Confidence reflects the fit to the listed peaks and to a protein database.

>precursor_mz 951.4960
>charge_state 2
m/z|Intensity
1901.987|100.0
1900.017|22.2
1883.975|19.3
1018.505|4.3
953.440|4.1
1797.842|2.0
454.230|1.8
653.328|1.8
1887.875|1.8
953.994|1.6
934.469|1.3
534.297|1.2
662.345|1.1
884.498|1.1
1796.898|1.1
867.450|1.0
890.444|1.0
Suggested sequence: QQITAQK(hib)QDLEAEVSK - 40%
Neutral mass: 1900.977 Da
Ions assigned: 662.345 is y6; 890.444 is y8; 1018.505 is y9; 884.498 is b7; 454.230 is b4-NH3; 653.328 is b6-NH3; 867.450 is b7-NH3; 1901.987 is prec

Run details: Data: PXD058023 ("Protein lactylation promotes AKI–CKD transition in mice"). Material from Mus musculus was analysed. Sample conditions: material: kidney. The digesting enzyme was trypsin. The mass spectrometer used for acquisition was timsTOF Pro. Fragments with a clear isotope pattern were recalculated as singly charged ions.